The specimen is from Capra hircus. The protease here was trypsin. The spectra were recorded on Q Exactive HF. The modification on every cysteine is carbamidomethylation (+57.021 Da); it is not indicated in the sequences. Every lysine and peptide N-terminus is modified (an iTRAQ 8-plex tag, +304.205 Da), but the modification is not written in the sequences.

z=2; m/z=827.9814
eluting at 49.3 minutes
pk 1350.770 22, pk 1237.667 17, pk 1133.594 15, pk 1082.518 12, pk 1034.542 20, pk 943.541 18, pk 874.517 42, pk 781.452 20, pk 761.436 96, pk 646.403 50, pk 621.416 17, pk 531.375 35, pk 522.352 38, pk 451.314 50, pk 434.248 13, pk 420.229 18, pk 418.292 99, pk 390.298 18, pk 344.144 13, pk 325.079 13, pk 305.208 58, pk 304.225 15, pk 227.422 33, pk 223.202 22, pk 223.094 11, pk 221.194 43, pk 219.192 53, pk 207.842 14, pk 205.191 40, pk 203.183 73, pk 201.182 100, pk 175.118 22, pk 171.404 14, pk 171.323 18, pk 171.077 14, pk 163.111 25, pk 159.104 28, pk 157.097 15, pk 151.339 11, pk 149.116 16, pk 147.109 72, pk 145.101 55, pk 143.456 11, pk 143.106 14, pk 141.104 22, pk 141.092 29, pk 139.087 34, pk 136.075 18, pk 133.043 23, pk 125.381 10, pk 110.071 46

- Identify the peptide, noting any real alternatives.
  - ILDDICVAK [0.99]

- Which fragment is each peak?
  133.043	Imm-C(cam)
305.208	intact tag
344.144	LDD internal
390.298	a1
418.292	b1
451.314	y1
522.352	y2
531.375	b2
621.416	y3
646.403	b3
761.436	b4
781.452	y4
874.517	b5
1034.542	b6
1133.594	b7
1237.667	y8

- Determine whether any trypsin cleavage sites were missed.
  Count: 0.

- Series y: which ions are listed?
  y1, y2, y3, y4 and y8.

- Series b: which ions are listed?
  b1, b2, b3, b4, b5, b6 and b7.

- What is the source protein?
  Lysine--tRNA ligase (A0A8C2RM35), residues 492 to 500; it is shared, with other genes numbering 2.